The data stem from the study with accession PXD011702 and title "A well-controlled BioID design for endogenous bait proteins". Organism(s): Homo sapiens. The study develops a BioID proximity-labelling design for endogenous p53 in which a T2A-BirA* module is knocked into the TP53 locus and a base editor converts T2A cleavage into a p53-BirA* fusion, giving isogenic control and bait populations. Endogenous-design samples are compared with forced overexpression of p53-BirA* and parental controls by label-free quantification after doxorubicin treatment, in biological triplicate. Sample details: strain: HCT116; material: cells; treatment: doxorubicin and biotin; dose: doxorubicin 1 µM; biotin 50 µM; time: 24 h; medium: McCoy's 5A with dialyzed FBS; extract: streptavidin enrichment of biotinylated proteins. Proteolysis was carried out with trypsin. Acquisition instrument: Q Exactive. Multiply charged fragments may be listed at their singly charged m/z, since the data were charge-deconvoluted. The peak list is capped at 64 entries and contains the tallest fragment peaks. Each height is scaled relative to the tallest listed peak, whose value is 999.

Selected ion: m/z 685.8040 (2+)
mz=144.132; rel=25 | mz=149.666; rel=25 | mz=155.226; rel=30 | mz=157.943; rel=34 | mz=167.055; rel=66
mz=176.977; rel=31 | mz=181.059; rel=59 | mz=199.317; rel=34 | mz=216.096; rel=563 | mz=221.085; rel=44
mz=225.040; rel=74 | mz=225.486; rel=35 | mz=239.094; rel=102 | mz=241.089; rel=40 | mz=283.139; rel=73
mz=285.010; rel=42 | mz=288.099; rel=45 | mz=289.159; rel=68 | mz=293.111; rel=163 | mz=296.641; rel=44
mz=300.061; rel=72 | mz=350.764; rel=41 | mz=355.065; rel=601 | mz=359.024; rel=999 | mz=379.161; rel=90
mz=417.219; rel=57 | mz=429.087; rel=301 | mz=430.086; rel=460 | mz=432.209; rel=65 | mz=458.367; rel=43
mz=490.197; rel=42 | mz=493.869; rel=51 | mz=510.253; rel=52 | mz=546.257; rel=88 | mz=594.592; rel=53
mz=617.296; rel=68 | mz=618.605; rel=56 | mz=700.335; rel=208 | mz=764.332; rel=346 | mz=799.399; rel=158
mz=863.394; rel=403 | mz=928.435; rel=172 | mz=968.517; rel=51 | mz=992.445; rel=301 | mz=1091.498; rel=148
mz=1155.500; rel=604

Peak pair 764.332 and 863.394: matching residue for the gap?
The gap comes to 99.062. The residue that fits is valine (V), residue mass 99.068.

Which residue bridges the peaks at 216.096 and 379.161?
The spacing of 163.065 matches tyrosine (Y), whose residue mass is 163.063.

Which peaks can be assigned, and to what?
  289.159 y_2 +NR
  417.219 y_3 +Q
  546.257 y_4 +E
  617.296 y_5 +A
  764.332 y_6 +M[Oxidation]
  863.394 y_7 +V
  432.209 y_7^2
  992.445 y_8 +E
  1155.500 y_9 +Y
  216.096 b_2 +SQ
  379.161 b_3 +Y
  700.335 y_6-CH4SO
  799.399 y_7-CH4SO
  1091.498 y_9-CH4SO
  490.197 b_4-H2O

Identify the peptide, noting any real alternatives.
SQYEVM[Oxidation]AEQNR
Match confidence: 99%

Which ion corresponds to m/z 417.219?
m/z 417.219 = y_3; the last 3 residues (QNR), charge 1+.

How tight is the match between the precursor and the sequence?
The calculated m/z equals 685.8039; accordingly, the error equals +0.2 ppm.

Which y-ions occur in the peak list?
y2, y3, y4, y5, y6, y7, y8 and y9.

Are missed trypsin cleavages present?
Zero.